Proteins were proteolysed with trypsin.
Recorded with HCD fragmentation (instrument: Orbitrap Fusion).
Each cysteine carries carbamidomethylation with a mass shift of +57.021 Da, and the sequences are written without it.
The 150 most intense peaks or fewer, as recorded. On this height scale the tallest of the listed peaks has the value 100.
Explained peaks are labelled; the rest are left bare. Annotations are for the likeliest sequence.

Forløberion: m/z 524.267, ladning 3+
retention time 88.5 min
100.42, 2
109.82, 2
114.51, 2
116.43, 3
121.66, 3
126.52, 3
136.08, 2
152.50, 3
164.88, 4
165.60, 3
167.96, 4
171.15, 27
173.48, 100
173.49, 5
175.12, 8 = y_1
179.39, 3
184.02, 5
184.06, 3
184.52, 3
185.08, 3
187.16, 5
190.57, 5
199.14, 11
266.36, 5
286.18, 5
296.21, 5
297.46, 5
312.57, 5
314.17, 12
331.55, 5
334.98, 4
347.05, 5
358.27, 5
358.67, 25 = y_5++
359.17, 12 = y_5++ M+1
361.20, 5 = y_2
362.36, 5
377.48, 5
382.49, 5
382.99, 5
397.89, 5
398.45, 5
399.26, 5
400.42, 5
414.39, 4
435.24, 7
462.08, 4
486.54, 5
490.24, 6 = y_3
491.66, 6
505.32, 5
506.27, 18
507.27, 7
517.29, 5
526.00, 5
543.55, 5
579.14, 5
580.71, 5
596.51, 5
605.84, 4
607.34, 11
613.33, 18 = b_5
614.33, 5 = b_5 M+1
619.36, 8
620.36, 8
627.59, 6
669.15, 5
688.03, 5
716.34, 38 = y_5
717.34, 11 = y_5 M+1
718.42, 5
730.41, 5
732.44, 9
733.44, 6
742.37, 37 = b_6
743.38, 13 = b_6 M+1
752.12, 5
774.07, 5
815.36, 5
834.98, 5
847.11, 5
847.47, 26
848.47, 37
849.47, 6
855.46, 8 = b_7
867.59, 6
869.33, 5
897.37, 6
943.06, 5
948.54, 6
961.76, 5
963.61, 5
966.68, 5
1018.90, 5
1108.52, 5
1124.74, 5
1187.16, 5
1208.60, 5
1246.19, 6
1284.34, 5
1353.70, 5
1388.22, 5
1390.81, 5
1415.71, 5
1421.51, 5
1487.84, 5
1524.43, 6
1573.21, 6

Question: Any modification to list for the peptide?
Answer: None to report.

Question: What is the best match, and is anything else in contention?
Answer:
1. RVELDELPEEWR (0.99)

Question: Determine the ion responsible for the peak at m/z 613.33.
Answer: The ion at m/z 613.33 is b_5, corresponding to the first 5 residues (RVELD), charge 1+.